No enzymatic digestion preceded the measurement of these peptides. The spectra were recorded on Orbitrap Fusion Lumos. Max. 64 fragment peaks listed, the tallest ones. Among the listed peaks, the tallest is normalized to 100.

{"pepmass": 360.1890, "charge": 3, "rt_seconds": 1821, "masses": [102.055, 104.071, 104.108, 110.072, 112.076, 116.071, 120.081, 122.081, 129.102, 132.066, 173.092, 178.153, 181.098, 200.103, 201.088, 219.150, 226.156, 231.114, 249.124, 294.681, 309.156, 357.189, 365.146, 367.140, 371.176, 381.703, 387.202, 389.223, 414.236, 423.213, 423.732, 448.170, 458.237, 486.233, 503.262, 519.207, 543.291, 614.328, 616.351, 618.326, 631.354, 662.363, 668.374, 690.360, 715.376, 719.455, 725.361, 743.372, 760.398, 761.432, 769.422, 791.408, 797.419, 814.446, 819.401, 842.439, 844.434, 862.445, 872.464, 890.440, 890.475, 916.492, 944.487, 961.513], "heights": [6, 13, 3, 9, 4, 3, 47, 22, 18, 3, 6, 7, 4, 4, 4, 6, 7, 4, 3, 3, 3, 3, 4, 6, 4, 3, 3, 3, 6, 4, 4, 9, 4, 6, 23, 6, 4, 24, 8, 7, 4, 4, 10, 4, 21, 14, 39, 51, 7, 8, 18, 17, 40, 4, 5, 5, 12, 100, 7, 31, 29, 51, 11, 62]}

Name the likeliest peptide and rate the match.
AEREKEFVA
Probability: 0.99

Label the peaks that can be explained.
{"201.088": "b2 +AE", "357.189": "b3 +R", "486.233": "b4 +E", "614.328": "b5 +K", "743.372": "b6 +E", "890.440": "b7 +F", "725.361": "b6-H2O", "173.092": "a2", "458.237": "a4", "715.376": "a6", "862.445": "a7", "543.291": "internal EREK", "102.055": "imm(E)", "120.081": "imm(F)"}

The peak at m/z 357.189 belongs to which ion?
The signal at m/z 357.189 corresponds to b3, namely the first 3 residues (AER), charge 1+.

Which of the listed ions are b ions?
b2, b3, b4, b5, b6 and b7.

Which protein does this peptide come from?
Syntaxin-7 (STX7, O15400), residues 112 to 120.